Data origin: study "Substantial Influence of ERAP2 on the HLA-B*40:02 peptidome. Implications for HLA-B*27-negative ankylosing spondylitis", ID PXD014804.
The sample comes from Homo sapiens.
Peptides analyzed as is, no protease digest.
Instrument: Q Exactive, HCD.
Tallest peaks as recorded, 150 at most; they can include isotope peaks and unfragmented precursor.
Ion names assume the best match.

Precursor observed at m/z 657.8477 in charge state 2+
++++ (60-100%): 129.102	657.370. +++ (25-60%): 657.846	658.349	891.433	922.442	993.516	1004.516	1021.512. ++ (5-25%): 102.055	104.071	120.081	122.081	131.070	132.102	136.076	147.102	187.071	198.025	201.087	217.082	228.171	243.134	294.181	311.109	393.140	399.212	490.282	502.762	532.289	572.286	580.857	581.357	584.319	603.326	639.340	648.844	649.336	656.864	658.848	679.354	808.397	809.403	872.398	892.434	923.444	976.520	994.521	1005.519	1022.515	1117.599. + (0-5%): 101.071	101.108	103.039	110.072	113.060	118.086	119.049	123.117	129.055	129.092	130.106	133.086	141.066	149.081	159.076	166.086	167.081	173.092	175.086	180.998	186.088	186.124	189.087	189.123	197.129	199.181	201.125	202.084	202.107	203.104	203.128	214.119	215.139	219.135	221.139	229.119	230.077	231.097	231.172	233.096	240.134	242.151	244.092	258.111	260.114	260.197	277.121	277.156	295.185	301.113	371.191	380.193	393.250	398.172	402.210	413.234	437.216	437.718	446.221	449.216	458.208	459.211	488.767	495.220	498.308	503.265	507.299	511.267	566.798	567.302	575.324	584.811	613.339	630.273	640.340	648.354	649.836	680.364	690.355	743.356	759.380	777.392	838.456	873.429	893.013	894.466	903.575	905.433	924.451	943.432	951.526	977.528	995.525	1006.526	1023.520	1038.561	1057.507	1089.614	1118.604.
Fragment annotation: 166.086 -> y1; 294.181 -> y2; 393.250 -> y3; 532.289 -> b4; 679.354 -> b5; 808.397 -> b6; 922.442 -> b7; 1021.512 -> b8; 277.156 -> y2-NH3; 566.798 -> b9-NH3^2; 993.516 -> a8; 648.844 -> parent-H2O^2; 649.336 -> parent-NH3^2; 657.846 -> parent^2; 101.108 -> Imm-K; 102.055 -> Imm-E; 120.081 -> Imm-F; 295.185 -> y2+i; 567.302 -> b9-NH3^2+i; 649.836 -> parent-NH3^2+i; 658.349 -> parent^2+i; 658.848 -> parent^2+2i; 809.403 -> b6+i; 923.444 -> b7+i; 924.451 -> b7+2i; 994.521 -> a8+i; 995.525 -> a8+2i; 1022.515 -> b8+i; 1023.520 -> b8+2i
Suggested sequence: REFVFENVKF
ID confidence: very high
Formula: C63H91N15O16; Error: +3.1 ppm; Intensity explained: 35%; Bonds covered: 6 of 9; Measured neutral mass: 1313.681 Da; Order not shown by the fragments: R1-V4